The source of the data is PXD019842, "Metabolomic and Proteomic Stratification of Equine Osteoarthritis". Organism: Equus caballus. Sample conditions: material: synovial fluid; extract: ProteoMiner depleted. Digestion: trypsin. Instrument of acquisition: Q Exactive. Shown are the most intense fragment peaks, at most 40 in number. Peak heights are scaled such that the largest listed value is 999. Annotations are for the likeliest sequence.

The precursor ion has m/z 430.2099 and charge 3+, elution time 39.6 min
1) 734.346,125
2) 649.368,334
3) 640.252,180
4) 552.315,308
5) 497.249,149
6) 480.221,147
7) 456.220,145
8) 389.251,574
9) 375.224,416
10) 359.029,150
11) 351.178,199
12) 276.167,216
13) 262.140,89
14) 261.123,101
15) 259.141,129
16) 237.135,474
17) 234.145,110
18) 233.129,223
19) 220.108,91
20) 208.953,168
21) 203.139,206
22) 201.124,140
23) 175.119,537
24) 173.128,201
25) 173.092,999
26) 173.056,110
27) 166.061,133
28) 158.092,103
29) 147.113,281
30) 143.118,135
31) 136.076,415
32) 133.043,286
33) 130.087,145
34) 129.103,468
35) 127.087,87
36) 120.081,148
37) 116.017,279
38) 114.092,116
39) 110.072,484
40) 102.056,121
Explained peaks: 175.119 = y1+ +R, 276.167 = y2+ +T, 389.251 = y3+ +I, 552.315 = y4+ +Y, 649.368 = y5+ +P, 237.135 = b2+ +VH, 351.178 = b3+ +N, 480.221 = b4+ +E, 640.252 = b5+ +C(cam), 158.092 = y1-NH3+, 259.141 = y2-NH3+, 233.129 = internal PY-CO, 261.123 = internal PY, 102.056 = imm(E), 110.072 = imm(H), 133.043 = imm(C(cam)), 136.076 = imm(Y)
Putative peptide: VHNEC(cam)PYITR
Certainty: 99%
Precursor mass error: +3.8 ppm
Taxon: Equus caballus
Neutral mass: 1287.608 Da
Residues the ladder does not order: V1-H2